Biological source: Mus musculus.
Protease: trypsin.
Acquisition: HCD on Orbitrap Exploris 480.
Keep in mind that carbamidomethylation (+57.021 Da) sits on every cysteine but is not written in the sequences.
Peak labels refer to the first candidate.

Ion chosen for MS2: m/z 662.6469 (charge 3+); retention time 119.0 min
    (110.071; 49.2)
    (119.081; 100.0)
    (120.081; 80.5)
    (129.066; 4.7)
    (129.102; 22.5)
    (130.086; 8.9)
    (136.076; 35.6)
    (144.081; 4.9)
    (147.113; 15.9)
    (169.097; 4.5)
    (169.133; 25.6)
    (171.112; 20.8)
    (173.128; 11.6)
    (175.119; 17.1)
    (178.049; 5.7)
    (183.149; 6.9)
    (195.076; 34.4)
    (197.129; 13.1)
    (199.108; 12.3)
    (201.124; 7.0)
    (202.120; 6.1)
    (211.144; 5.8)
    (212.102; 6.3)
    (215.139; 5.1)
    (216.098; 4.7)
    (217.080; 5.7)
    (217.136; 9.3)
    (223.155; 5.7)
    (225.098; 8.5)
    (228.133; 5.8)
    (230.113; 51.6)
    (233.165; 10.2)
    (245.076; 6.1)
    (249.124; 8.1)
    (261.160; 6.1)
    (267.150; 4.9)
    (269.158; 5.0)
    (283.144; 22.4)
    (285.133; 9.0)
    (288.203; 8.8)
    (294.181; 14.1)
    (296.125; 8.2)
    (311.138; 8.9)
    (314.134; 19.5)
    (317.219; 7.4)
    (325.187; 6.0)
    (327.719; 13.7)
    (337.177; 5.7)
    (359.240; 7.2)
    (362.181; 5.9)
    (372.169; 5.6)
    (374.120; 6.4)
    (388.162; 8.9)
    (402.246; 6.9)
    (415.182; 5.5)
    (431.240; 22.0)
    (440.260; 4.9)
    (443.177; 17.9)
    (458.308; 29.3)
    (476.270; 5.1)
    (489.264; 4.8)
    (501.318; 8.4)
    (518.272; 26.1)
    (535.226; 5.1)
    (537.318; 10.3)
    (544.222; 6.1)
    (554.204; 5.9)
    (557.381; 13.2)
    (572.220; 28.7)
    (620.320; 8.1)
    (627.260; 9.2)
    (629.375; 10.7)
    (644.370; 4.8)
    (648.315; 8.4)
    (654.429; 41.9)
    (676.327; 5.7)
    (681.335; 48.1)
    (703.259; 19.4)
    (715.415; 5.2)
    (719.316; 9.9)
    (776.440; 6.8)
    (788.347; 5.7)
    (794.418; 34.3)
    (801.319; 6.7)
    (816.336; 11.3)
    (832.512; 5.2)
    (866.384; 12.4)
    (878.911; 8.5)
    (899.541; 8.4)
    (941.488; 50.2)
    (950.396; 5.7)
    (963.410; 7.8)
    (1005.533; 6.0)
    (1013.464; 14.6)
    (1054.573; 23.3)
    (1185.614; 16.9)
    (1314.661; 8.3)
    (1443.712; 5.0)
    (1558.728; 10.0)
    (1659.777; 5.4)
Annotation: immonium H at 110.071 | immonium F at 120.081 | y1-H2O+ at 129.102 | y1-NH3+ at 130.086 | immonium Y at 136.076 | y1+ at 147.113 | a2+ at 202.120 | b2-H2O+ at 212.102 | b2+ at 230.113 | y2+ at 294.181 | internal-PTD-H2O at 296.125 | internal-PTD at 314.134 | internal-SHF at 372.169 | internal-DEE at 374.120 | internal-YSH at 388.162 | y3+ at 431.240 | internal-PTDE at 443.177 | y4+ at 518.272 | internal-YSHF at 535.226 | internal-PTDEE at 572.220 | y5+ at 681.335 | internal-PTDEEM at 703.259 | y6+ at 794.418 | b7+ at 801.319 | y14++ at 878.911 | y7+ at 941.488 | y8+ at 1054.573 | y9+ at 1185.614 | y10+ at 1314.661 | y12+ at 1558.728 | y13+ at 1659.777
Likeliest peptide: TQPTDEEMLFIYSHFK
Conf.: very strong
Alternative assignments: n/a
Modifications: none
Elemental formula: C91H132N20O28S
Precursor error: -2.6 ppm
Bond coverage: 13 of 15
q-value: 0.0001
Neutral mass: 1984.919 Da
Probably co-isolated: LMNDFSSALNNFQVVQR, charge 3, m/z 661.66; its peaks: y1+ at 175.119 | y3+ at 402.246 | y4+ at 501.318 | y5+ at 629.375 | y6+ at 776.440